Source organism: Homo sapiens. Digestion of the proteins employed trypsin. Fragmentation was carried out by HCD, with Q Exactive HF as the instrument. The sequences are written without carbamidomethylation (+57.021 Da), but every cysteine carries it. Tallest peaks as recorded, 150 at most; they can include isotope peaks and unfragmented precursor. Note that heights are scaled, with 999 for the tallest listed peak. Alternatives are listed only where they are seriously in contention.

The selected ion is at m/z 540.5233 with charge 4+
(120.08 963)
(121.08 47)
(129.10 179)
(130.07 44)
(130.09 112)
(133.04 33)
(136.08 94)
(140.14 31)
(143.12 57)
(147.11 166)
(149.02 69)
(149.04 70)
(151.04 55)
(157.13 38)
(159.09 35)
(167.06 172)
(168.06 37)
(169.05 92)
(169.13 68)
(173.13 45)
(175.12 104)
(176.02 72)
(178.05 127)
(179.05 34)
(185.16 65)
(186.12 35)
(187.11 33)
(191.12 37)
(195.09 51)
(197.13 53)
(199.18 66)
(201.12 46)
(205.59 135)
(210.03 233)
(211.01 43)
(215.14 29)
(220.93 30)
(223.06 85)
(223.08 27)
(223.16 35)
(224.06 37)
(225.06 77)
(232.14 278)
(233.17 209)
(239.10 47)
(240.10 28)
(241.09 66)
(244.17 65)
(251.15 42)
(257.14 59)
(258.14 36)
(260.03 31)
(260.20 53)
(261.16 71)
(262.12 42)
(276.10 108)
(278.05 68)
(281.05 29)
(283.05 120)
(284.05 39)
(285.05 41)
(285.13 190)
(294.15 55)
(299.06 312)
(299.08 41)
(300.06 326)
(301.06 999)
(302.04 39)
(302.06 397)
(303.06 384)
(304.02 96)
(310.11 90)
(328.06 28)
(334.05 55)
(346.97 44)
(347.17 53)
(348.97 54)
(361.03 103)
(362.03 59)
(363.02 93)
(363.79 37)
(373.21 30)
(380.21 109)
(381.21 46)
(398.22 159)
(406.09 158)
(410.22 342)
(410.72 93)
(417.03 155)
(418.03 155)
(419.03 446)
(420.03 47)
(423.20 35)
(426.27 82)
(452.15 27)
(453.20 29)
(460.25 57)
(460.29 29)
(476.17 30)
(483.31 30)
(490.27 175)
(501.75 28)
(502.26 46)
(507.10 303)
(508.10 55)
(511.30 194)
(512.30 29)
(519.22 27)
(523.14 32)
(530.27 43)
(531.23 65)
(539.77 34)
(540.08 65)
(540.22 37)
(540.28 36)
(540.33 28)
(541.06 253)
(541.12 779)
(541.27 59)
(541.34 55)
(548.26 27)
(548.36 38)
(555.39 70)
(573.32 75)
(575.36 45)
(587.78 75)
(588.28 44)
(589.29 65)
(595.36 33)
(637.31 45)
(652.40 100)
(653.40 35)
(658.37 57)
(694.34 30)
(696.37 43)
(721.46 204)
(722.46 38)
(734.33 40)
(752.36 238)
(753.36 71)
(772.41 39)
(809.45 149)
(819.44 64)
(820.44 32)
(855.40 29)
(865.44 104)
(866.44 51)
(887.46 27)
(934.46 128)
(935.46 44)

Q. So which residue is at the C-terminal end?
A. Arginine (R)

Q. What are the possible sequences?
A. HFILFNNVDGHLYELDGR (0.99)

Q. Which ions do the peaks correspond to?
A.
120.08 → immonium F
121.08 → immonium F M+1
136.08 → immonium Y
175.12 → y1
232.14 → y2
257.14 → a2
285.13 → b2
310.11 → int(DGH)
347.17 → y3
380.21 → b3-H2O
381.21 → b3-H2O M+1
398.22 → b3
423.20 → int(DGHL)
460.25 → y4
483.31 → a4
501.75 → y8^2
511.30 → b4
512.30 → b4 M+1
530.27 → y9^2
587.78 → y10^2
588.28 → y10^2 M+1
589.29 → y5
637.31 → y11^2
658.37 → b5
694.34 → y12^2
752.36 → y6
753.36 → y6 M+1
772.41 → b6
865.44 → y7
866.44 → y7 M+1

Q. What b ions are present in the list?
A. b2, b3, b4, b5 and b6.

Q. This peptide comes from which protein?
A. Ubiquitin carboxyl-terminal hydrolase isozyme L1 (UCHL1, P09936), residues 161 to 178.

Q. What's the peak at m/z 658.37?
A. The ion at m/z 658.37 is b5, corresponding to the first 5 residues (HFILF), charge 1+.